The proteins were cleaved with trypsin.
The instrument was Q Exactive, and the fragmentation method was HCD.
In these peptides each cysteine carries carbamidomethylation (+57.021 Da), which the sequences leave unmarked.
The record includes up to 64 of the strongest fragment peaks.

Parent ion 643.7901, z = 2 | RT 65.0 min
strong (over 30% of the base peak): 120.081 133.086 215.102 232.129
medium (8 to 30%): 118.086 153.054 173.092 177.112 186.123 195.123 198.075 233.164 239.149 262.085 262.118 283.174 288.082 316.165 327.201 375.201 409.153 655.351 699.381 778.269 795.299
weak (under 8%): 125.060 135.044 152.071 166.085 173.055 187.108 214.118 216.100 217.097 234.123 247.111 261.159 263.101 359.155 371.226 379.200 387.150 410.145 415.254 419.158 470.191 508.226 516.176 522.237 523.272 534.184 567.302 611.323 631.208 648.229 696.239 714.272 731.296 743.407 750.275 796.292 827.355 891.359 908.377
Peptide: DGDVM(+15.99)NFLFNV
How sure: 99%
Calculated mass: 1285.5649 Da
Share of listed intensity explained: 58%
Bond coverage: 9 of 10
Neutral mass: 1285.566 Da
Peak annotations: y1 118.086 | imm F 120.081 | b2 173.055 | y2-H2O 214.118 | y2-NH3 215.102 | y2 232.129 | int. FL-CO 233.164 | int. NF-CO 234.123 | int. VM(+15.99) 247.111 | int. FL 261.159 | int. M(+15.99)N 262.085 | int. NF 262.118 | b3 288.082 | a4 359.155 | int. NFL 375.201 | y3 379.200 | b4 387.150 | int. M(+15.99)NF 409.153 | int. GDVM(+15.99) 419.158 | b5-H2O 516.176 | int. M(+15.99)NFL 522.237 | b5 534.184 | b6-NH3 631.208 | b6 648.229 | b7-CH4SO 731.296 | b7-NH3 778.269 | b7 795.299 | b8-NH3 891.359 | b8 908.377